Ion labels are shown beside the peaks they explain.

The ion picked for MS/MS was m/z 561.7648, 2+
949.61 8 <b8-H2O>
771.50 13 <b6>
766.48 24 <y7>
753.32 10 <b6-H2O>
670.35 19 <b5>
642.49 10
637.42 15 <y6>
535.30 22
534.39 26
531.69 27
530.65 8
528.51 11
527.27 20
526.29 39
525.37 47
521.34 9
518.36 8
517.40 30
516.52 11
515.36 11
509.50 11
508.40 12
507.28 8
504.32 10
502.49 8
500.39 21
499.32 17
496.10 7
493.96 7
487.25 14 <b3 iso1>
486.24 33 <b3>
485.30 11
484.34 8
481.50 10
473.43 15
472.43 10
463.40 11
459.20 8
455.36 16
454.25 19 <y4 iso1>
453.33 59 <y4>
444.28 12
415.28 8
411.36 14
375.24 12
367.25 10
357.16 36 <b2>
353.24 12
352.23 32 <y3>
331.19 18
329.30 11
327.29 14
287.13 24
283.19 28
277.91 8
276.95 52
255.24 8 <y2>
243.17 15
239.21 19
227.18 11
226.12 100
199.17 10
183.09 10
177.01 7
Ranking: {"LY[Phospho]EALTPVH": "99%"}
Chemical formula: C49H76N11O17P
Calculated monoisotopic mass: 1121.5158 Da
Explained intensity: 25%
Cleavages seen: 5 of 8
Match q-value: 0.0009
From protein: Cleavage and polyadenylation specificity factor subunit 3 (CPSF3, Q9UKF6)
Protein positions: 676-684
Taxon: Homo sapiens

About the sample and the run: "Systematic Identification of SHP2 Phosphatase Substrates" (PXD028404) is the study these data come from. Species sampled: Homo sapiens. The study identifies direct substrates of the tyrosine phosphatase SHP2 (PTPN11) by combining three phosphoproteomic experiments in SHP2-knockout HEK293 cells re-expressing wild-type or substrate-trapping (C459S/D425A) SHP2 after EGF stimulation. The experiments are pull-down of the trapping mutant complex, global phosphotyrosine profiling, and an in vitro dephosphorylation assay of vanadate-released trapped substrates. DOK1 pull-downs were used for validation. Sample details: strain: HEK293 SHP2 knockout; material: cells; genotype: SHP2 C459S/D425A substrate-trapping mutant; treatment: EGF; extract: global, PT66 phosphotyrosine antibody and PolyMAC enrichment. Proteins were subjected to digestion with trypsin. Setup: LTQ Orbitrap Velos, CID. Fragment m/z values are accurate only to about 0.5.